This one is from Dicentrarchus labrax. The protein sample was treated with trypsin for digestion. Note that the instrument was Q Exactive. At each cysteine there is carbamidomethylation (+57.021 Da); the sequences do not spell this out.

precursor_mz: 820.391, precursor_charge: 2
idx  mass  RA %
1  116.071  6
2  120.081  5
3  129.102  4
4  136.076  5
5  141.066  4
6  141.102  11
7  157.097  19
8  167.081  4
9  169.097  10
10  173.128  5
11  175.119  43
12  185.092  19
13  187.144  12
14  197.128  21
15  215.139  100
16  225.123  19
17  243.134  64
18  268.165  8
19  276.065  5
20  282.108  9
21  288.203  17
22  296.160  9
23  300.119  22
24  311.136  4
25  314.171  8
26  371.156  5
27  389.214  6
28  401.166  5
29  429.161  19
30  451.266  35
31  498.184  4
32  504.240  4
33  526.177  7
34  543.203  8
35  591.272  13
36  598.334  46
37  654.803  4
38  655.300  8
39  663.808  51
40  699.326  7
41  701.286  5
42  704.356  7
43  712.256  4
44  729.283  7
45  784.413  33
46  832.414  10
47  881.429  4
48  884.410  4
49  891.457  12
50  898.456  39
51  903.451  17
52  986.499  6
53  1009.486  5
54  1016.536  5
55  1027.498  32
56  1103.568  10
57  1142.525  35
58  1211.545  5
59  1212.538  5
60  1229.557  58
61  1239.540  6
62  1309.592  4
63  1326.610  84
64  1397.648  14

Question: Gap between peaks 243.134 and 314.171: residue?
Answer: The step is 71.037; alanine (A) has residue mass 71.037 and matches it.

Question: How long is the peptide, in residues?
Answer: Residues: 13.

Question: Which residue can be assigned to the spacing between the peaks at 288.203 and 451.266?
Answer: Subtraction gives 163.063, which matches the residue mass of tyrosine (Y) (163.063).

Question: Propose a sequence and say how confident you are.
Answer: ELAPSDENWFYIR, 0.99

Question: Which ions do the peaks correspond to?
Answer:
175.119	y1
288.203	y2
451.266	y3
598.334	y4
784.413	y5
898.456	y6
1027.498	y7
1142.525	y8
1229.557	y9
1326.610	y10
663.808	y10^2+
1397.648	y11
699.326	y11^2+
243.134	b2
314.171	b3
881.429	y6-NH3
1009.486	y7-H2O
1211.545	y9-H2O
1212.538	y9-NH3
1309.592	y10-NH3
654.803	y10-H2O^2+
655.300	y10-NH3^2+
225.123	b2-H2O
296.160	b3-H2O
215.139	a2
141.102	internal-AP-CO
157.097	internal-PS-CO
167.081	internal-PS-H2O
169.097	internal-AP
185.092	internal-PS
282.108	internal-PSD-H2O
300.119	internal-PSD
371.156	internal-APSD
429.161	internal-PSDE
543.203	internal-PSDEN
729.283	internal-PSDENW
120.081	imm(F)
136.076	imm(Y)

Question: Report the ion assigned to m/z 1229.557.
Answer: That peak, m/z 1229.557, is y9: the last 9 residues (SDENWFYIR), charge 1+.

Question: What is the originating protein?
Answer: Small ribosomal subunit protein eS19 (A0A8P4JYT0), residues 110 to 122; number of other genes with the same peptide: 3.